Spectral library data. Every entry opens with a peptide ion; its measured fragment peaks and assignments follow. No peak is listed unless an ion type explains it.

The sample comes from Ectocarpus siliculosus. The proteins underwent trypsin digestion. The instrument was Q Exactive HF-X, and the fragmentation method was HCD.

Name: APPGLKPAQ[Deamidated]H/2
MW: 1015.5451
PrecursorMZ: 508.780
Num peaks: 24
84.081 22 imm(K-NH3)
86.097 14 imm(L/I)
110.072 16 imm(H)
141.102 100 a2
143.118 3 internal GL-CO
155.082 5 internal PG
156.077 39 y1
169.097 54 b2
171.113 3 internal GL
195.113 3 internal PP
267.111 3 y2-H2O
268.166 4 internal PGL
285.120 3 y2
396.262 6 internal PGLK
424.735 30 y8²⁺
453.210 39 y4
473.262 67 y9²⁺
493.316 4 internal PPGLK
499.777 4 p-H2O²⁺
500.272 5 p-NH3²⁺
581.305 6 y5
694.393 5 y6
751.412 8 y7
848.463 57 y8
Match confidence: 99%